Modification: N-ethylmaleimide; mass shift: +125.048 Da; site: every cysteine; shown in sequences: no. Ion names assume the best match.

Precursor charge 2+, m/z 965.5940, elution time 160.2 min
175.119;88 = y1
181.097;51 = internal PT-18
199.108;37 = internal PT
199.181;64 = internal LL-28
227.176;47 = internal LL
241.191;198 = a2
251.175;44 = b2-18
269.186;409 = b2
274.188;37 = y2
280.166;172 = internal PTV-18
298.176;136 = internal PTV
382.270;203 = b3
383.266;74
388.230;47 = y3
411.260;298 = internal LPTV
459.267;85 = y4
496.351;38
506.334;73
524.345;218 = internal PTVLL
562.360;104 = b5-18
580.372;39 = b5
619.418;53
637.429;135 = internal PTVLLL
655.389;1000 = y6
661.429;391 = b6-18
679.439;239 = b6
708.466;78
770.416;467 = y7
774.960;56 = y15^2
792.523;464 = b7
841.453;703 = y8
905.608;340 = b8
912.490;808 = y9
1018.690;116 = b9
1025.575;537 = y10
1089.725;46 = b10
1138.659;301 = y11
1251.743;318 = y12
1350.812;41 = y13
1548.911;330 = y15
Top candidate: [Acetyl]-LLLPTVLLLAADPVANVR
Confidence: probable, 85%
Lower-ranked matches: anything else, unlikely, 15%
Calculated monoisotopic mass: 1929.1663 Da | Share of listed intensity explained: 96% | Cleavages seen: 14 of 17 | Measured neutral mass: 1929.173 Da | Residues whose order the peaks leave open: L1-L2, P4-T5, P13-V14

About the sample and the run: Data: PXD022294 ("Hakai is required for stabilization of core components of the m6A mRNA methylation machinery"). Biological source: Drosophila melanogaster. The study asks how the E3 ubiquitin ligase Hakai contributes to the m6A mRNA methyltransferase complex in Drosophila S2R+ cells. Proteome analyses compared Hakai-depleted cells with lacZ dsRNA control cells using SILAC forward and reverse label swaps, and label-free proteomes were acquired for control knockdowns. Sample conditions: strain: S2R+; material: cells; silac mix: Hakai knockdown (heavy) vs lacZ control knockdown (light), forward. Digestion protease: trypsin. Which instrument and fragmentation? Q Exactive Plus and HCD.